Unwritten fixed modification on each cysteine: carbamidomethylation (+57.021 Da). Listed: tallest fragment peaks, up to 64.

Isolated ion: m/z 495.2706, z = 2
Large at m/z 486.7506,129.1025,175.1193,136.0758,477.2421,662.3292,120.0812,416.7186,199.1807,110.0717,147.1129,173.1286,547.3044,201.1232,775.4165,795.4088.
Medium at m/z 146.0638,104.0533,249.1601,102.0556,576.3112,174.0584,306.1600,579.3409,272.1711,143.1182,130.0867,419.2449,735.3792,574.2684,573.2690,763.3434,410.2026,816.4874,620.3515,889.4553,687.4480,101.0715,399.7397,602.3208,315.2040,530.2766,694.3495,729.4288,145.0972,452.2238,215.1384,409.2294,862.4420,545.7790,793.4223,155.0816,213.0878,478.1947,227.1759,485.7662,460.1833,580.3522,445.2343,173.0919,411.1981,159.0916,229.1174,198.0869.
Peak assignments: 102.0556 [immonium E], 104.0533 [immonium M], 129.1025 [y1-H2O], 130.0867 [y1-NH3], 146.0638 [a1], 147.1129 [y1], 174.0584 [b1], 399.7397 [y7-H2O²⁺], 486.7506 [parent-NH3²⁺], 687.4480 [y6], 816.4874 [y7]
Top hit: [+42.0106]-MEALKVEK
Chance of being right: 0.90
Modifications: acetylation on the N-terminus
Monoisotopic mass: 988.5263 Da
Error: +0.3 ppm
Explained intensity: 25%
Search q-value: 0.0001
Precursor neutral mass: 988.527 Da
Stretches of unproven order: A3-E7
Probable co-eluting peptide: QSLDQLMR, charge 2, m/z 495.76; its peaks: 175.1193 [y1], 306.1600 [y2], 419.2449 [y3], 547.3044 [y4], 662.3292 [y5], 775.4165 [y6], 862.4420 [y7]

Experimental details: Species sampled: Mus musculus. The sample: genotype: wild type; health: healthy. Digestion protease: trypsin. MS2 spectra: HCD, acquired on Q Exactive HF-X.